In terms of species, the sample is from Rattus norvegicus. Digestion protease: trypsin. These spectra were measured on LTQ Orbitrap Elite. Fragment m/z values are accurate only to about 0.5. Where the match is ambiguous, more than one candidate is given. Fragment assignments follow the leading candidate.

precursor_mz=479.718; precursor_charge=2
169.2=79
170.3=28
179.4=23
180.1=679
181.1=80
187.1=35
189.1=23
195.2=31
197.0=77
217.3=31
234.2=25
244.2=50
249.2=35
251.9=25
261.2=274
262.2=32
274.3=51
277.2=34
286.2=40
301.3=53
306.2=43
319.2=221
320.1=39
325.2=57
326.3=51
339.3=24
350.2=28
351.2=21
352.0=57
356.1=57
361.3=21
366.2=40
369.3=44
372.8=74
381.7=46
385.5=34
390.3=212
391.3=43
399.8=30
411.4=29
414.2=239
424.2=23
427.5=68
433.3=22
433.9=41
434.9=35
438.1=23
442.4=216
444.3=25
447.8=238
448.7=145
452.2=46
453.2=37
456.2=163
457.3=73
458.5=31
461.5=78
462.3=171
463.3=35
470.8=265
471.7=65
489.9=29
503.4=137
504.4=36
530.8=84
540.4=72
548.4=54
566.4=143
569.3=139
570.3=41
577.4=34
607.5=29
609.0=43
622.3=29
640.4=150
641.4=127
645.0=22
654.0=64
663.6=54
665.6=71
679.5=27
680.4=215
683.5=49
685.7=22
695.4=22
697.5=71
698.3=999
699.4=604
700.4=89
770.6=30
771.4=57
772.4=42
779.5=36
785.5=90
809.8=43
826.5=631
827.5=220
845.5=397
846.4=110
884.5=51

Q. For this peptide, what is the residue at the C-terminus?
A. Glycine, G.

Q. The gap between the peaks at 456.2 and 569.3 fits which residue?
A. A difference of 113.1 is observed; it matches leucine or isoleucine (L/I), residue mass 113.1.

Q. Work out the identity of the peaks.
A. 261.2 [b2] | 262.2 [y3] | 319.2 [y4] | 390.3 [b3] | 391.3 [b3 M+1] | 442.4 [b8++] | 456.2 [y5] | 470.8 [prec-H2O++] | 503.4 [b4] | 504.4 [b4 M+1] | 569.3 [y6] | 570.3 [y6 M+1] | 640.4 [b5] | 679.5 [b6-H2O] | 680.4 [y7-H2O] | 698.3 [y7] | 826.5 [b7] | 827.5 [b7 M+1] | 845.5 [y8] | 846.4 [y8 M+1]

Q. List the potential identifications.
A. LM[+15.9949]ELHGEGG
Conf.: 0.99
Alternatives: -

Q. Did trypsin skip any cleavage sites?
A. None were missed.

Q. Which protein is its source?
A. Small ribosomal subunit protein eS1 (Rps3a, P49242), residues 228 to 236; number of other genes with the same peptide: 2.